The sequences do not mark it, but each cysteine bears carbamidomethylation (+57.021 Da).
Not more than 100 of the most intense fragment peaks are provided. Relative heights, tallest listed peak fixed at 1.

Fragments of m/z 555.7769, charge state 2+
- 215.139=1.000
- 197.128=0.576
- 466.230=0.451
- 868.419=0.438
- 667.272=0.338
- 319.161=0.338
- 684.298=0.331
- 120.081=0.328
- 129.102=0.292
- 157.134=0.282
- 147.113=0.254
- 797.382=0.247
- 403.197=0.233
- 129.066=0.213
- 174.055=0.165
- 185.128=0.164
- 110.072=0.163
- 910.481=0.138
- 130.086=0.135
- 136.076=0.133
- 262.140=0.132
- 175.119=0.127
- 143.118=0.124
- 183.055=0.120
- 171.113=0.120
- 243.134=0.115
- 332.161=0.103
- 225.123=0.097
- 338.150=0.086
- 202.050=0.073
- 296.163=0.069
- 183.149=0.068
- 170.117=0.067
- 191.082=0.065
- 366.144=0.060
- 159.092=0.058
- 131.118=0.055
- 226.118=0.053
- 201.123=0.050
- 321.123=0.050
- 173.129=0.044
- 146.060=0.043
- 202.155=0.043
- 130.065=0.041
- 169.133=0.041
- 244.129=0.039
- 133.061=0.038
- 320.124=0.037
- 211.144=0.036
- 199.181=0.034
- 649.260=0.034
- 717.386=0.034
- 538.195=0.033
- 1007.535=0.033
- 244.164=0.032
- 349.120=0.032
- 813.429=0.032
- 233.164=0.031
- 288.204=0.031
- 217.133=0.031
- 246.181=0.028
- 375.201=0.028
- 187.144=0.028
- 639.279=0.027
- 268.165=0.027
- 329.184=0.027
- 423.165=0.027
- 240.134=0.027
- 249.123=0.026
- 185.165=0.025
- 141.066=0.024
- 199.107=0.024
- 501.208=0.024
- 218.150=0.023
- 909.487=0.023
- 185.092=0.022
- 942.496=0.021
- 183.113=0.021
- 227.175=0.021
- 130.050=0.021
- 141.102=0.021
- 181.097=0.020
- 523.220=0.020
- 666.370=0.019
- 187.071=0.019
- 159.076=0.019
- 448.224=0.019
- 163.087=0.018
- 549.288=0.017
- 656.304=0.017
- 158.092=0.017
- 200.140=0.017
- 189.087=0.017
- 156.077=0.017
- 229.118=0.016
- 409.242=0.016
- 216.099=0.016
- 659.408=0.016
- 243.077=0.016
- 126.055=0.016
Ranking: {"EIALW[Dioxidation]FGDK": "90%"}
PTMs: dioxidation on W5
Molecular formula: C52H75N11O16
Error: -0.1 ppm
Share of listed intensity explained: 60%
Cleavages seen: 7 of 8
Precursor neutral mass: 1109.539 Da
Fragment assignments: 120.081 F immonium; 129.102 y1-H2O; 130.086 y1-NH3; 147.113 y1; 157.134 IA-CO internal; 159.092 W immonium; 185.128 IA internal; 215.139 a2; 225.123 b2-H2O; 243.134 b2; 244.129 y2-H2O; 262.140 y2; 296.163 b3-H2O; 319.161 y3; 320.124 FGD internal; 332.161 LW[Dioxidation] internal; 338.150 W[Dioxidation]F-CO internal; 366.144 W[Dioxidation]F internal; 403.197 ALW[Dioxidation] internal; 409.242 b4-H2O; 423.165 W[Dioxidation]FG internal; 448.224 y4-H2O; 466.230 y4; 538.195 W[Dioxidation]FGD internal; 667.272 y5-NH3; 684.298 y5; 797.382 y6; 868.419 y7

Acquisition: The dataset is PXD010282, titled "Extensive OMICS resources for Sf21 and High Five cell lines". The study covers Spodoptera frugiperda and Trichoplusia ni. Recorded for this sample: strain: Sf21; material: cells; extract: tryptic peptides, high pH reversed-phase prefractionated; method: MaxQuant Andromeda peak list, HCD FTMS. Proteins were cut into peptides with trypsin. The peak lists were processed by MaxQuant, which moves fragments of known charge to their 1+ m/z.